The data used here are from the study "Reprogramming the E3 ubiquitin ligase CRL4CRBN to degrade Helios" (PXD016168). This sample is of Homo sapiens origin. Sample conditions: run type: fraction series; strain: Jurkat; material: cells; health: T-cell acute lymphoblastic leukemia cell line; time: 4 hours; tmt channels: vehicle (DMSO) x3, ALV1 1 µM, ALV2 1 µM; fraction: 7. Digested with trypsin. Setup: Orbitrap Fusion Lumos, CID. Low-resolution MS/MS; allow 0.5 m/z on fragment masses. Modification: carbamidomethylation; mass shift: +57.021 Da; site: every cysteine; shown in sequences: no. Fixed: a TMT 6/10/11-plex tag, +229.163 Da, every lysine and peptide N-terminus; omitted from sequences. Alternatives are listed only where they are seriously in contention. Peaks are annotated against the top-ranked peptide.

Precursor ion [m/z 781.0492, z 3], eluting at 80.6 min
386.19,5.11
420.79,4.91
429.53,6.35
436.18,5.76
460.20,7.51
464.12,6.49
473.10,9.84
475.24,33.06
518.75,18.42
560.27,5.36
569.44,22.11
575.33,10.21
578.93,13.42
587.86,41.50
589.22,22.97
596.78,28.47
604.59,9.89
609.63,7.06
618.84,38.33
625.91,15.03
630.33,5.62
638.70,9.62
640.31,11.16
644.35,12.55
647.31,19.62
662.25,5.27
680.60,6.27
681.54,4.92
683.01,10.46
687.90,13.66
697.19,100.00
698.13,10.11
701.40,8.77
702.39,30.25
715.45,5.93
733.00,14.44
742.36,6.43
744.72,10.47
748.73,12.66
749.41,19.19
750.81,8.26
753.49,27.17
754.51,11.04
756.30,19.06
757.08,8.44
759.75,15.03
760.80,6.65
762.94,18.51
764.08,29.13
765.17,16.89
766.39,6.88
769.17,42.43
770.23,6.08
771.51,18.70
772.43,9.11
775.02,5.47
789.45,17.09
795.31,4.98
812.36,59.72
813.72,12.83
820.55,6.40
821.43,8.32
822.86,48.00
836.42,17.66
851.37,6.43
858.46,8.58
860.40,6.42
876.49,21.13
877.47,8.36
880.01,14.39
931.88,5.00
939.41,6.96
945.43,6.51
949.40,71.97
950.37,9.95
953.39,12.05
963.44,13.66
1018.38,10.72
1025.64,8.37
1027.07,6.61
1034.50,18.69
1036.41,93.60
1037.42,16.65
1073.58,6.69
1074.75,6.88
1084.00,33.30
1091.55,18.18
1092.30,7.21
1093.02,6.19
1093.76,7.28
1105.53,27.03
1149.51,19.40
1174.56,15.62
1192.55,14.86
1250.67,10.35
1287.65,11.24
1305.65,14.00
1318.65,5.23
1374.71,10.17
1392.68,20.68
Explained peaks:
436.18,y3
640.31,y5
812.36,y7
949.40,y8
475.24,y8²⁺
1036.41,y9
518.75,y9²⁺
1149.51,y10
575.33,y10²⁺
1250.67,y11
625.91,y11²⁺
820.55,y15²⁺
460.20,b2
589.22,b3
702.39,b4
789.45,b5
876.49,b6
963.44,b7
1091.55,b8
1192.55,b9
596.78,b9²⁺
1305.65,b10
1392.68,b11
822.86,b13²⁺
851.37,b14²⁺
880.01,b15²⁺
953.39,b16²⁺
1027.07,b17²⁺
1084.00,b18²⁺
795.31,y7-NH3
858.46,b6-H2O
945.43,b7-H2O
1073.58,b8-H2O
1174.56,b9-H2O
587.86,b9-H2O²⁺
1287.65,b10-H2O
644.35,b10-H2O²⁺
1374.71,b11-H2O
687.90,b11-H2O²⁺
697.19,y6 or b11²⁺
877.47,b6+i
950.37,y8+i
1037.42,y9+i
Assignment: TEELSSSQTLSHDGGFFNR
Certainty: 0.99
PTMs: only the fixed ones | Molecular formula: C97[13C]4H154N27[15N]O36 | Monoisotopic mass: 2340.1185 Da | Precursor error: +3.1 ppm | Explained intensity: 58% | Bond coverage: 17 of 18 | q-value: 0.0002 | Source protein: G kinase-anchoring protein 1 (GKAP1, Q5VSY0) | Protein positions: 194-212 | Neutral mass: 2340.126 Da | Order not shown by the fragments: T1-E2